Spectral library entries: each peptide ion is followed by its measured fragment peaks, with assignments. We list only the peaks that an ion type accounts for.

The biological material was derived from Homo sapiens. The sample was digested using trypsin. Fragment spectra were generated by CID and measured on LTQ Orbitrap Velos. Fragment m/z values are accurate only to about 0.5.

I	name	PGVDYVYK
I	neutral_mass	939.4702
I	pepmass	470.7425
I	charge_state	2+
# peak_mz, Rel. Int., annotation
155.10, 150, b2
254.15, 112, b3
292.25, 79, y2-H2O
310.23, 265, y2
369.29, 414, b4
370.31, 67, b4 isotope
391.35, 69, y3-H2O
409.33, 69, y3
422.20, 83, y7 2+
532.31, 239, b5
572.37, 434, y4
603.40, 87, a6
631.44, 183, b6
632.46, 74, b6 isotope
687.49, 521, y5
688.47, 121, y5 isotope
786.47, 357, y6
787.50, 107, y6 isotope
794.55, 116, b7
843.48, 1000, y7
844.51, 381, y7 isotope
Estimated probability: 99%

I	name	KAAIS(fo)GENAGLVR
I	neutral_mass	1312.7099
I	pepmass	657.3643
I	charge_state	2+
# peak_mz, Rel. Int., annotation
200.04, 28, b2
253.17, 47, b3-H2O
271.14, 29, b3
274.04, 46, y2
356.20, 53, a4
366.14, 30, b4-H2O
367.29, 30, b4-NH3
384.22, 145, b4
444.27, 105, y4
515.30, 73, y5
629.38, 194, y6
630.33, 37, y6 isotope
758.38, 72, y7
815.42, 339, y8
816.43, 121, y8 isotope
870.43, 29, b9
912.44, 150, y9-H2O
930.43, 1000, y9
931.51, 303, y9 isotope
1043.52, 330, y10
1044.51, 164, y10 isotope
1114.51, 465, y11
1115.51, 250, y11 isotope
1139.55, 98, b12
1140.61, 50, b12 isotope
1185.56, 431, y12
1186.61, 245, y12 isotope
Estimated probability: 90%